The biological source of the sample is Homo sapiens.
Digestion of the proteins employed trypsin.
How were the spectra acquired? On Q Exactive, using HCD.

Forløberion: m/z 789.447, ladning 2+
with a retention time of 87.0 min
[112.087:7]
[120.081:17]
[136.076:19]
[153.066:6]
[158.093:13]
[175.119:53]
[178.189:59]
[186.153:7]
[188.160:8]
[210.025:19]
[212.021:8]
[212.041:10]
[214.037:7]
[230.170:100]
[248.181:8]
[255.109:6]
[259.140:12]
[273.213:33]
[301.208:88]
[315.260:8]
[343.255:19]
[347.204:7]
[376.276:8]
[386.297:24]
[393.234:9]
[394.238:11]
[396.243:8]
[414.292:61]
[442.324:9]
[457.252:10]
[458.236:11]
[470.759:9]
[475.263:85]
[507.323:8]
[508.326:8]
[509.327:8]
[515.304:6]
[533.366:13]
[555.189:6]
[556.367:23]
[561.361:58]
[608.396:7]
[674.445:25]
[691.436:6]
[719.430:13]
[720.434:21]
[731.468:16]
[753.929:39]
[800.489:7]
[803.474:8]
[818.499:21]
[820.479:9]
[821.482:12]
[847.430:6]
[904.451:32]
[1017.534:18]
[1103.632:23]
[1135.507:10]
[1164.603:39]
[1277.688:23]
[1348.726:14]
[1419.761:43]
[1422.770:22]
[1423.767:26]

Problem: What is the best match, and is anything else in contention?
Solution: [TMT6plex]-AIFIGSLGDQATR (0.99)

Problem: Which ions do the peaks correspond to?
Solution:
m/z 112.09: imm R-NH3
m/z 120.08: imm F
m/z 158.09: y1-NH3
m/z 175.12: y1
m/z 230.17: tag ion
m/z 259.14: y2-NH3
m/z 273.21: a1
m/z 301.21: b1
m/z 347.20: y3
m/z 386.30: a2
m/z 414.29: b2
m/z 457.25: y4-H2O
m/z 458.24: y4-NH3
m/z 475.26: y4
m/z 533.37: a3
m/z 561.36: b3
m/z 674.45: b4
m/z 731.47: b5
m/z 800.49: b6-H2O
m/z 818.50: b6
m/z 847.43: y8
m/z 904.45: y9
m/z 1017.53: y10
m/z 1103.63: b9
m/z 1164.60: y11
m/z 1277.69: y12

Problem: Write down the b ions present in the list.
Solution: b1, b2, b3, b4, b5, b6 and b9.

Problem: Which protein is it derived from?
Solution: von Willebrand factor A domain-containing protein 8 (VWA8, A3KMH1), residues 1858 to 1870.

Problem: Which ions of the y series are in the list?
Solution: y1, y3, y4, y8, y9, y10, y11 and y12.